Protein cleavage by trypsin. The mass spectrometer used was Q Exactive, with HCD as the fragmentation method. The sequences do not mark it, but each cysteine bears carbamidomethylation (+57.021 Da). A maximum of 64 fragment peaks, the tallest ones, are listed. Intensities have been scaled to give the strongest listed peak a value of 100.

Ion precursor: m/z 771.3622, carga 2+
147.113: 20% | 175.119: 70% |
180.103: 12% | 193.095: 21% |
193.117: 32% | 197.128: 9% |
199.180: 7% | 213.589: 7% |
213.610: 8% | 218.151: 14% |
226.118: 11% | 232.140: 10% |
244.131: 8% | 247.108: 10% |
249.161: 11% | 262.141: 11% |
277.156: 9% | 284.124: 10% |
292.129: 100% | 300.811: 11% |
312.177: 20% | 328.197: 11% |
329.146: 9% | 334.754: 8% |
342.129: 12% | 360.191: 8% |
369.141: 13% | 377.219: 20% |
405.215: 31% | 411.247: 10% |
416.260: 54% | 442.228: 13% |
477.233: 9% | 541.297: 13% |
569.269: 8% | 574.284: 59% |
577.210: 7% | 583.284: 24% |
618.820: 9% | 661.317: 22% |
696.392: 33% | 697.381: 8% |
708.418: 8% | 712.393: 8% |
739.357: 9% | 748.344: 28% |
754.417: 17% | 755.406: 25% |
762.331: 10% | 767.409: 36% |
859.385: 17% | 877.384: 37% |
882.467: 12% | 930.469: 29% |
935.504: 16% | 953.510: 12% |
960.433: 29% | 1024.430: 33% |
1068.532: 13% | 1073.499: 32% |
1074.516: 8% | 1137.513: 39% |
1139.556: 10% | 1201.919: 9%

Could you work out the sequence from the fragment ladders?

Charge 2+ and m/z 771.3622 put the neutral mass of the precursor at 1540.710 Da.

y fragments, read from the C-terminus, starting with one water and one proton (19.018):
y1 147.113: +128.095 = K
y2 262.141: +115.028 = D
y4 477.233: +215.092 = a gap that could be N + T, or Q + S
y5 574.284: +97.051 = P
y6 661.317: +87.033 = S
y7 748.344: +87.027 = S
y8 877.384: +129.040 = E
y9 1024.430: +147.046 = M(+15.99)
y10 1137.513: +113.083 = L/I
Gap from the last y ion to MH+: 404.20 = a gap of unknown composition

Reading from the N-terminal end, the b series starts at a proton (1.007):
b(n) 292.129: +291.122 = a gap that could be Q + Y
b(n) 405.215: +113.086 = L/I

That gives <gap 291.122>LLM(+15.99)ESSP<gap 215.092>DK; these steps do not settle the rest. Each L may be isoleucine.

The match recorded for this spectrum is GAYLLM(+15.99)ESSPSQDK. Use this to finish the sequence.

Gap 291.122 -> GAY (291.122)
Gap 215.092 -> SQ (215.091)
Whole peptide: calculated 1540.708 Da, measured 1540.710.

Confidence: very high, 99%
Fragment assignments: 292.13 b3+, 574.28 y5+, 1137.51 y10+, 877.38 y8+, 1024.43 y9+, 405.22 b4+, 960.43 y9-CH4SO+, 748.34 y7+, 661.32 y6+, 377.22 a4+, 147.11 y1+, 859.39 y8-H2O+, 262.14 y2+, 477.23 y4+, 244.13 y2-H2O+, 569.27 y10++